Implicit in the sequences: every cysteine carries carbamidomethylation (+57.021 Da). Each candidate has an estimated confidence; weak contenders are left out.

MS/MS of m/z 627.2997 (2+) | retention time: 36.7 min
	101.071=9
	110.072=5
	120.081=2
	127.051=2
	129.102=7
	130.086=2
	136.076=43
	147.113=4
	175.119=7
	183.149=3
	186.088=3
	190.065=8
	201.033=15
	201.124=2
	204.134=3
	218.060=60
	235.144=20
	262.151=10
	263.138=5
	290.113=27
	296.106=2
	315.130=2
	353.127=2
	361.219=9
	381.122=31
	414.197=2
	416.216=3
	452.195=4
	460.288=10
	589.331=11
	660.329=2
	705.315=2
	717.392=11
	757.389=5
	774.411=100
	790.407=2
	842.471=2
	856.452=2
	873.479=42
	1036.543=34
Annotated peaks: 175.119 y1 | 262.151 y2 | 361.219 y3 | 460.288 y4 | 589.331 y5 | 717.392 y6 | 774.411 y7 | 873.479 y8 | 1036.543 y9 | 218.060 b2 | 381.122 b3 | 757.389 y7-NH3 | 856.452 y8-NH3 | 190.065 a2 | 353.127 a3 | 186.088 internal GQ | 235.144 internal YV-CO | 263.138 internal YV | 315.130 internal GQE | 414.197 internal VGQE | 101.071 Q immonium | 136.076 Y immonium
Sequences that fit: {"GCYVGQEVVSR": "near certain, 99%"}
PTMs: only the fixed ones | Calculated mass: 1252.5870 Da | Explained intensity: 82% | Bonds covered: 9 of 10 | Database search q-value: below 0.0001 | Order not shown by the fragments: G1-C2

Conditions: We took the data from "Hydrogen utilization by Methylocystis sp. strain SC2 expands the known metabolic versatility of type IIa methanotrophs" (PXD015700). Derived from Methylocystis hydrogenophila. Sample details: strain: SC2; material: cells. Digestion enzyme: trypsin. The peptides were measured on Q Exactive.